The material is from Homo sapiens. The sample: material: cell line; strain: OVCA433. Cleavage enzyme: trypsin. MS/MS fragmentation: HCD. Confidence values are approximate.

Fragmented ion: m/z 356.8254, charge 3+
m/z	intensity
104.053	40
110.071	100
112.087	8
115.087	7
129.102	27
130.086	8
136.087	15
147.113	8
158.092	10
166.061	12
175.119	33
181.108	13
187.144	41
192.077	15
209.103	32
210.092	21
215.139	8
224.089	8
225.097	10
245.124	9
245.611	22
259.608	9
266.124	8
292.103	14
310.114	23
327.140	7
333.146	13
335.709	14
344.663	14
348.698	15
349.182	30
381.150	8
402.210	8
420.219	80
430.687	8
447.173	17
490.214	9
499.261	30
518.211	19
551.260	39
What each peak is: 110.071 = immonium H; 420.219 = y_4; 104.053 = immonium M; 551.260 = y_5; 175.119 = y_1; 209.103 = b_2; 349.182 = y_3; 310.114 = HGD internal; 518.211 = b_5; 447.173 = HGDH internal; 344.663 = y_6²⁺; 333.146 = y_9³⁺; 181.108 = a_2; 158.092 = y_1-NH3; 490.214 = y_9-H2O²⁺; 245.124 = y_2-NH3; 259.608 = b_5²⁺; 266.124 = b_3; 430.687 = y_8²⁺; 112.087 = immonium R-NH3; 402.210 = y_4-H2O; 381.150 = b_4
Leading candidate: AHGDHMASSR
P(correct): 99%
Protein's organism: Homo sapiens | Residues whose order the peaks leave open: none